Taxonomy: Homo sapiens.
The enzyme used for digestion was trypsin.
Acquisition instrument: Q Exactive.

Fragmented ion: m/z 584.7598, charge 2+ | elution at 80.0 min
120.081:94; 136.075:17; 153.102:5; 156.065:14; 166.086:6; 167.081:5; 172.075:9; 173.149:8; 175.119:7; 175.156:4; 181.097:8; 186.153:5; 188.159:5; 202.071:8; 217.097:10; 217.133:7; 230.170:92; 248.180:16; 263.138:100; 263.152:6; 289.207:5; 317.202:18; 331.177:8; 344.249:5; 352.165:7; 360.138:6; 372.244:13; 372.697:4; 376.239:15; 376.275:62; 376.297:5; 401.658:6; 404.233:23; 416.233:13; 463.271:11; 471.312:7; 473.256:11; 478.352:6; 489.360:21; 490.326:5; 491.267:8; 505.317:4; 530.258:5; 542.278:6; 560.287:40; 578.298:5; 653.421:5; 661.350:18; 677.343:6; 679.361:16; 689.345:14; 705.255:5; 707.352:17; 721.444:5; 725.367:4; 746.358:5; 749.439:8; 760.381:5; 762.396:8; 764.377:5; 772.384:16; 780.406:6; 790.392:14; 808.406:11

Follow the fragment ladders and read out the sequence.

Precursor m/z 584.7598 at 2+ works out to 1167.505 Da neutral mass.

b-ion series, N-terminus onward, starting at 1.007 (a proton):
b1 317.202: +316.195 = S with the terminal +229.16
b2 404.233: +87.031 = S
b3 491.267: +87.034 = S
b4 578.298: +87.031 = S
b5 725.367: +147.069 = F
Gap between the last b ion and the whole peptide (MH+, less water): 425.13 = an unassigned stretch

From these steps alone: (tmt)-SSSSF<gap 425.13>.

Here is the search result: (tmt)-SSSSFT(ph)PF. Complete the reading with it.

T(ph)PF accounts for the 425.13 gap (calc. 425.135).
Total: 1167.505 Da calculated, 1167.505 Da from the precursor.

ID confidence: 0.99
Labelled peaks:
y2: 263.138
F immonium: 120.081
whole tag: 230.170
b4-H2O: 560.287
b2: 404.233
b1: 317.202
b5-H2O: 707.352
a2: 376.239
b6-H3PO4: 808.406
a3: 463.271
b3-H2O: 473.256
b3: 491.267
y1: 166.086
b4: 578.298
a1: 289.207
b5: 725.367